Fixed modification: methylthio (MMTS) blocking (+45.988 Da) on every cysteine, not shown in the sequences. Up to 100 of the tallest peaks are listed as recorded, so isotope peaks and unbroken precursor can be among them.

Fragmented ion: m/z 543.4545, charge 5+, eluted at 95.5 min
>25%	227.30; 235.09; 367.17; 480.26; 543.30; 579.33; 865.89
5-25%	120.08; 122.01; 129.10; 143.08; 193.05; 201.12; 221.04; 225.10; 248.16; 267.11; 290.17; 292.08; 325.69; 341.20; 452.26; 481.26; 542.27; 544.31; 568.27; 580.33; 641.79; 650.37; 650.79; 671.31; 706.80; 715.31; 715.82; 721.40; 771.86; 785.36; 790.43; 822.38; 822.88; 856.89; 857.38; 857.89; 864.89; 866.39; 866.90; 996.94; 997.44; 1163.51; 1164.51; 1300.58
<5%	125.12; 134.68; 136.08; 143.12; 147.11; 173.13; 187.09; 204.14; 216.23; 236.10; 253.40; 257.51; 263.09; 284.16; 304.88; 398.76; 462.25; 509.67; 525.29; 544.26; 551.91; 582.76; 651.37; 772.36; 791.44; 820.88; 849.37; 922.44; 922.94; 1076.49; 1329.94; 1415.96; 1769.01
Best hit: HSAALVAACISTIEHSTW(kyn)NESNHGK
Estimated probability: 0.85
Other candidates: something unlisted [0.15]
Bonds covered: 19 of 24
Precursor neutral mass: 2712.236 Da
Explained peaks:
y1-H2O 129.10
AA internal 143.08
y1 147.11
IS-CO internal 173.13
AC-CO internal 193.05
IS internal 201.12
y2 204.14
AC internal 221.04
b2 225.10
CI-CO internal 235.09
CI-CO internal iso1 236.10
CI internal 263.09
EH internal 267.11
b6++ 290.17
AAC internal 292.08
b7++ 325.69
y3 341.20
b4 367.17
a5 452.26
b5-H2O 462.25
b5 480.26
b5 iso1 481.26
b6 579.33
b6 iso1 580.33
y11-H2O++ 641.79
b7 650.37
y11++ 650.79
b7 iso1 651.37
y6 671.31
y12-NH3++ 706.80
y12++ 715.31
y12++ iso1 715.82
b8 721.40
y13++ 771.86
y13++ iso1 772.36
y7 785.36
y14++ 822.38
y14++ iso1 822.88
y15-H2O++ 856.89
y15-NH3++ 857.38
y15-NH3++ iso1 857.89
y15++ 865.89
y15++ iso1 866.39
y15++ iso2 866.90
y16++ 922.44
y16++ iso1 922.94
y17++ 996.94
y17++ iso1 997.44
y9 1076.49
y10 1163.51
y10 iso1 1164.51
y11 1300.58

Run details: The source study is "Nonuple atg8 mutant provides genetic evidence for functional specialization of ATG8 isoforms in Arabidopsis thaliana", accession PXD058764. The biological material was derived from Arabidopsis thaliana. Recorded for this sample: strain: Col-0; material: seedlings, 7-day-old; extract: streptavidin pull-down of biotinylated proteins, on-bead trypsin digest. Digestion was done with trypsin. For these measurements the instrument was Orbitrap Exploris 480 and fragmentation was done by HCD.